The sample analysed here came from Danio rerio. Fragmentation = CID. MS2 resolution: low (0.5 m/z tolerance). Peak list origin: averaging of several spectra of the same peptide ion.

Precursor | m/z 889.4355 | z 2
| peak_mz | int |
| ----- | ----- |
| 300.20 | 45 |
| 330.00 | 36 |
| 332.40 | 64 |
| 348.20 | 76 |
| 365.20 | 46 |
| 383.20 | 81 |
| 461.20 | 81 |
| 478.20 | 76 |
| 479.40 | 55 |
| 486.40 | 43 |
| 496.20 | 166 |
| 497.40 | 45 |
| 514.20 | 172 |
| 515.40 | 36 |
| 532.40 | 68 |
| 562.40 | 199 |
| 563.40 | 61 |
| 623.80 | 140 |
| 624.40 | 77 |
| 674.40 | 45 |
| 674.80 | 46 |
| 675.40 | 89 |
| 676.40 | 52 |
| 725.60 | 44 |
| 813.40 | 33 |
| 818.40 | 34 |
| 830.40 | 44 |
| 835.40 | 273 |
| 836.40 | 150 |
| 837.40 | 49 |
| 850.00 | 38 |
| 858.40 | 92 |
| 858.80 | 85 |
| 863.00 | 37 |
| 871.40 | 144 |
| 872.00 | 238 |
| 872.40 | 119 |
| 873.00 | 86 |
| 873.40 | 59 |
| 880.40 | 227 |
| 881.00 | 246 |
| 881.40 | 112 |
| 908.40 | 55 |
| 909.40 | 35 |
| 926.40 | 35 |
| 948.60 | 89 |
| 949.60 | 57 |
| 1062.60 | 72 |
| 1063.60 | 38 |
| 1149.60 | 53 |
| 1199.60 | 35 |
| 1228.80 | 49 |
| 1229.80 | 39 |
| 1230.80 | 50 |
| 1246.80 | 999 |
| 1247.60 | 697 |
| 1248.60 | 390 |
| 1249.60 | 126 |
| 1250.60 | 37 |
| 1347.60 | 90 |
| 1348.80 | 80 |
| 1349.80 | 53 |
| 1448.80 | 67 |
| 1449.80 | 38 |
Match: ISETTPSNLC(+57.02)ITENAK (confident, 99%)
Modifications: carbamidomethylation on C10; Calculated monoisotopic mass: 1776.8564 Da; From protein: Fructose-bisphosphate aldolase C-A (aldoca, Q4KMC8); Location: 154-169; Species: Danio rerio; Order not fixed by the main ion series: I1-E3, N14-K16
Peak identities:
1246.80	y11
835.40	y7
880.40	p-18^2
562.40	y5
514.20	b5-18
836.40	y7 13C
623.80	y11^2
1347.60	y12
948.60	y8
675.40	y6
461.20	y4
1062.60	y9
532.40	b5
1448.80	y13
332.40	y3
563.40	y5 13C
949.60	y8 13C
1149.60	y10
674.40	y12^2
830.40	b8
1063.60	y9 13C
1449.80	y13 13C
330.00	b3
1199.60	b11-17
926.40	b9-17
818.40	y7-17
813.40	b8-17